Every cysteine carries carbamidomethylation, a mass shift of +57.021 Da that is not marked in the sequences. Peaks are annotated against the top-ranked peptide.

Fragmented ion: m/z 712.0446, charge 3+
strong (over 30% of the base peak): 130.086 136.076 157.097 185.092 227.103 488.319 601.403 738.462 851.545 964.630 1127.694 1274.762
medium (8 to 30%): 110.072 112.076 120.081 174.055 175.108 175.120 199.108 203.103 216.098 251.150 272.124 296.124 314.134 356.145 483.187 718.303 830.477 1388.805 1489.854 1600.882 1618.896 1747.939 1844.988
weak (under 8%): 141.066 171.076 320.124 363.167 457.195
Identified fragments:
175.120 → y1
488.319 → y4
601.403 → y5
738.462 → y6
851.545 → y7
964.630 → y8
1127.694 → y9
1274.762 → y10
1388.805 → y11
1489.854 → y12
1618.896 → y13
1747.939 → y14
1844.988 → y15
203.103 → b2
1600.882 → y13-H2O
185.092 → b2-H2O
272.124 → b3-H2O
175.108 → a2
199.108 → int PE-CO
216.098 → int TN
227.103 → int PE
251.150 → int LH
296.124 → int SPE-H2O
314.134 → int SPE
356.145 → int PEE
363.167 → int TNF
457.195 → int PEET
718.303 → int PEETNF
110.072 → imm H
120.081 → imm F
136.076 → imm Y
Possible peptides:
1. TTSPEETNFYLLHLSLLR (99%)
Mods: none; Theoretical neutral mass: 2133.1106 Da; Mass error: +0.6 ppm; Explained intensity: 86%; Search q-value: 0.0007; Order not fixed by the main ion series: S15-L17

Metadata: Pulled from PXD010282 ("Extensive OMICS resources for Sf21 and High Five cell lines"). The study's record names Spodoptera frugiperda and Trichoplusia ni. Conditions of this sample: strain: Sf21; material: cells; extract: tryptic peptides, high pH reversed-phase prefractionated; method: MaxQuant Andromeda peak list, HCD FTMS. Protease for the digest: trypsin. Peaks come from MaxQuant's processed lists, in which most multiply charged fragments are given as 1+.